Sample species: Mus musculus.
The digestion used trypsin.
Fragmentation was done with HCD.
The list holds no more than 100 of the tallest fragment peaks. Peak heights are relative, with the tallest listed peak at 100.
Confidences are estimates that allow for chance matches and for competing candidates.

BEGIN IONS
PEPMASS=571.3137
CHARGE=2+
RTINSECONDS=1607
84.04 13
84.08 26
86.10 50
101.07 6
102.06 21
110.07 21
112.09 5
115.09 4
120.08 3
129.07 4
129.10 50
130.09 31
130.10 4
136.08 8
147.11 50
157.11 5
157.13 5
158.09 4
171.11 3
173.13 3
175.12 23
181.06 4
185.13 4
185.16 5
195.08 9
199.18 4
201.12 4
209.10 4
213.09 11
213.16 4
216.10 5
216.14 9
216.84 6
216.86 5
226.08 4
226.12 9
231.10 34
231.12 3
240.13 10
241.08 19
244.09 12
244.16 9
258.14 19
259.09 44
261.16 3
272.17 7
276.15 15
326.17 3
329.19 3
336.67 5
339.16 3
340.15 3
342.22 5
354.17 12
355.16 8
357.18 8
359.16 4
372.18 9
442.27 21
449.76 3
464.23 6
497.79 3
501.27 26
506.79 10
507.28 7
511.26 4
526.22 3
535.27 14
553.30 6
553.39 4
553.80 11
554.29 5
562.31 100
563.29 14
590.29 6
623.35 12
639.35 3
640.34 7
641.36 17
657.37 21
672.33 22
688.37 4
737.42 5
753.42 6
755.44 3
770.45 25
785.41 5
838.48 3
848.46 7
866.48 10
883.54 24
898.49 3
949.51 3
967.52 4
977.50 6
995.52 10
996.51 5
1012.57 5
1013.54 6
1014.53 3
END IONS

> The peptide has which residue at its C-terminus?
Lysine [K].

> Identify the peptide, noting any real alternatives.
EELLRPQEK (prob. 0.99)

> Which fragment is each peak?
562.31 precursor-H2O++
147.11 y1+
129.10 y1-H2O+
86.10 L/I immonium
259.09 b2+
231.10 a2+
130.09 y1-NH3+
84.08 K-NH3 immonium
501.27 y4+
770.45 y6+
883.54 y7+
102.06 a1+
442.27 y7++
657.37 y5+
258.14 y2-H2O+
241.08 b2-H2O+
641.36 b5+
276.15 y2+
84.04 E-H2O immonium
354.17 b3-H2O+
623.35 b5-H2O+
995.52 b8+
506.79 y8++
372.18 b3+
226.12 int(PQ)
355.16 int(PQE)
848.46 b7-H2O+
640.34 y5-NH3+
101.07 Q immonium
753.42 y6-NH3+
977.50 b8-H2O+
1012.57 y8+
112.09 R-NH3 immonium
967.52 a8+
511.26 int(RPQE)
329.19 y5++
497.79 y8-H2O++
639.35 y5-H2O+

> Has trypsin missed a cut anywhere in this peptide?
Count: 0.